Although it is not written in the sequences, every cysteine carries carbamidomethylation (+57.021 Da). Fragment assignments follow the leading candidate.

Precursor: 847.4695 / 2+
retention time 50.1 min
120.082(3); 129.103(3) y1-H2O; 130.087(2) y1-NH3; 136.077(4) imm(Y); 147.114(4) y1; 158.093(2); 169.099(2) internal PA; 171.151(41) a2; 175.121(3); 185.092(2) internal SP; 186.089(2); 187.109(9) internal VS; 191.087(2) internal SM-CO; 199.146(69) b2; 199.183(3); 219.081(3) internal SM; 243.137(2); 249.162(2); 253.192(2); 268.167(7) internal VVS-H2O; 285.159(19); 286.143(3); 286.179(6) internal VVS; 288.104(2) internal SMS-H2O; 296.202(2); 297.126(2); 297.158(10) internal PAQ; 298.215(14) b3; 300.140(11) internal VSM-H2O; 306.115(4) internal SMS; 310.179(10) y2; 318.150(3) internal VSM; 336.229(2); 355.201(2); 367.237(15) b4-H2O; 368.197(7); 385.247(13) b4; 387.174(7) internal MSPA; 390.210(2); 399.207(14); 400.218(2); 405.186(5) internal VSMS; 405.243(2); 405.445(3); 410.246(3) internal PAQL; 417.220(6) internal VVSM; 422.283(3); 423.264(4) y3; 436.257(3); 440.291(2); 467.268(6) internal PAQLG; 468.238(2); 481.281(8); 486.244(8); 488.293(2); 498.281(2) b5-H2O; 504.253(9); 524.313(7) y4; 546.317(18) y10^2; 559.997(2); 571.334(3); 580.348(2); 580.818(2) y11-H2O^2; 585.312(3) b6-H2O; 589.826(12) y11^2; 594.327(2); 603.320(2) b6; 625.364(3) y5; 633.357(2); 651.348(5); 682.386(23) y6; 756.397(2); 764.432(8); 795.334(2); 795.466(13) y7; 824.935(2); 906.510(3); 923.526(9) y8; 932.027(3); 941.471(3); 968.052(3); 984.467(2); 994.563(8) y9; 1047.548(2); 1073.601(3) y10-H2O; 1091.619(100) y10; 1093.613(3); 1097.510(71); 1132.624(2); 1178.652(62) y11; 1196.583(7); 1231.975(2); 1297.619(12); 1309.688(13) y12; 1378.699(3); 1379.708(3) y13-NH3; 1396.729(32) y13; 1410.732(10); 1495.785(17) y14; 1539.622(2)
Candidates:
- VVVSMSPAQLGTTIYK, probability 99%
Modifications: none; Formula: C76H128N18O23S; Precursor mass error: +7.3 ppm; Intensity explained: 69%; Taxon: Homo sapiens; Observed mass: 1692.924 Da; Residues the ladder does not order: none

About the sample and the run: Taxon: Homo sapiens. Ion dissociation was performed by HCD.